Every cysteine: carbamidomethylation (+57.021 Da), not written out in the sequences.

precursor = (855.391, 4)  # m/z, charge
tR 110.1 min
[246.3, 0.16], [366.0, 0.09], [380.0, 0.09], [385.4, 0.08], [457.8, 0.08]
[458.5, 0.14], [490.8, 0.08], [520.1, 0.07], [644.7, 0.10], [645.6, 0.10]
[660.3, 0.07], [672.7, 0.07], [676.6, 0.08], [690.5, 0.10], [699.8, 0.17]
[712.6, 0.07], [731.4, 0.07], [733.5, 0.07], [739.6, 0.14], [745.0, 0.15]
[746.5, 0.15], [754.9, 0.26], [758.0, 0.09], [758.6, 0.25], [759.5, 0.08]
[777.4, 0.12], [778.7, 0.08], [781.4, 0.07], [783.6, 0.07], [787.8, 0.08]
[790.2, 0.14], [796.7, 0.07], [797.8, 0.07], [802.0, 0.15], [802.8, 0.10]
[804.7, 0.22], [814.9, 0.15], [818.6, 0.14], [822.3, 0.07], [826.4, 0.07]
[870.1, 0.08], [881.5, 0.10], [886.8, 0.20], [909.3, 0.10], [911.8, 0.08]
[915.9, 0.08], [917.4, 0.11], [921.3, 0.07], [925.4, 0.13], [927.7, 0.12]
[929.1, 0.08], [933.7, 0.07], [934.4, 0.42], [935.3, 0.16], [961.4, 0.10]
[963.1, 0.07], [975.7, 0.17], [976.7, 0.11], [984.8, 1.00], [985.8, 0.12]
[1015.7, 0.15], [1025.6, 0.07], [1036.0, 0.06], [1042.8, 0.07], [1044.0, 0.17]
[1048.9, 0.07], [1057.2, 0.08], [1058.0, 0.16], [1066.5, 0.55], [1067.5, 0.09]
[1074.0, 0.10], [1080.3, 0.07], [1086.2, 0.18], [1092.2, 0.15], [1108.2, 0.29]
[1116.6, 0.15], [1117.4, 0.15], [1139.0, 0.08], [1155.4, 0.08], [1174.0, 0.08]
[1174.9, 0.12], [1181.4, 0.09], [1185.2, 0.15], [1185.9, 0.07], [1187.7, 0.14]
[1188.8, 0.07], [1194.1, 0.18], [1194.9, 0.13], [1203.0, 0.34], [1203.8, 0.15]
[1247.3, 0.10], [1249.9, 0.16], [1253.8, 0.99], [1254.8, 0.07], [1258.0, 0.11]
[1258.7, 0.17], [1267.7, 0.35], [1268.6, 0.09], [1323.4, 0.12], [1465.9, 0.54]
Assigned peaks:
ion	m/z
y5	676.6
y7	927.7
y13²⁺	804.7
y15²⁺	934.4
y16²⁺	984.8
y18³⁺	745.0
y20²⁺	1203.0
b6	758.6
b6²⁺	380.0
b7	886.8
b8	1015.7
b10	1187.7
y17-H2O²⁺	1057.2
b20-H2O²⁺	1181.4
b6 iso1	759.5
b10 iso1	1188.8
Top hit: VDRNSWQEGDTYTCVVMHEALHNHYTQK 99%
Calculated monoisotopic mass: 3417.5255 Da
Explained intensity: 24%
Backbone bonds with an ion: 9 of 27
Order not shown by the fragments: V1-W6, G9-D10, T11-Y12, C14-V15, V16-L21, H22-N23, H24-K28

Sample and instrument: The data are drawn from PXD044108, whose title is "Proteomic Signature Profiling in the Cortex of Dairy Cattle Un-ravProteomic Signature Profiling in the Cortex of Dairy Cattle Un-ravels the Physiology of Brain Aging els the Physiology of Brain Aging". The sample is from Bos taurus. The sample: material: brain cortex; health: healthy; treatment: aged (16-24 years). Proteins were digested with trypsin. The mass spectrometer used was LTQ Orbitrap, with CID as the fragmentation method. Fragments were measured at unit resolution, so match them within 0.5 m/z.